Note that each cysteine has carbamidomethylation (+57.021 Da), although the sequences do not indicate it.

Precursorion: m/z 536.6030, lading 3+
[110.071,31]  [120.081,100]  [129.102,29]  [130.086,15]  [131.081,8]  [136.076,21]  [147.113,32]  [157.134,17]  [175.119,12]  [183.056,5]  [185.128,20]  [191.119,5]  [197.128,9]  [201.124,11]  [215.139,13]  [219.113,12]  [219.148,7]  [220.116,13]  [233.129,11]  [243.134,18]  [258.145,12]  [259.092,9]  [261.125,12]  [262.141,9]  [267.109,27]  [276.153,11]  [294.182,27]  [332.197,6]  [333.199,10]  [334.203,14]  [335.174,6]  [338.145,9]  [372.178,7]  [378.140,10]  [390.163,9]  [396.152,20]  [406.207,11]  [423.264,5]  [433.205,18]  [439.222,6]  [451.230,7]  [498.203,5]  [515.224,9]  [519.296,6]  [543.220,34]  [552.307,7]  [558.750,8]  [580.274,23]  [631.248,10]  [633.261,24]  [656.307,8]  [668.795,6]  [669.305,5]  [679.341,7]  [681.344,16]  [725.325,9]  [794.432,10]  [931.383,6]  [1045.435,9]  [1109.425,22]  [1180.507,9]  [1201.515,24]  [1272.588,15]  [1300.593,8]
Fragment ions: 110.071: imm H; 120.081: imm F; 129.102: y1-H2O; 130.086: y1-NH3; 136.076: imm Y; 147.113: y1; 267.109: b2; 372.178: b6++; 378.140: b3-H2O; 396.152: b3; 423.264: y3; 515.224: a4; 543.220: b4; 552.307: y4; 656.307: b5; 681.344: y5; 725.325: b6-H2O; 794.432: y6
Proposed peptides:
- HEEFISALEEYIK	99%
Theoretical neutral mass: 1606.7879 Da | Error: -0.4 ppm | Neutral mass: 1606.787 Da | Order not fixed by the main ion series: H1-E2, Y11-I12

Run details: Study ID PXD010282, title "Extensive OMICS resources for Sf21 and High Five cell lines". The study covers Spodoptera frugiperda and Trichoplusia ni. Sample details: strain: Sf21; material: cells; extract: tryptic peptides, high pH reversed-phase prefractionated; method: MaxQuant Andromeda peak list, HCD FTMS. Proteins were subjected to digestion with trypsin. Multiply charged fragments may be listed at their singly charged m/z, since the data were charge-deconvoluted.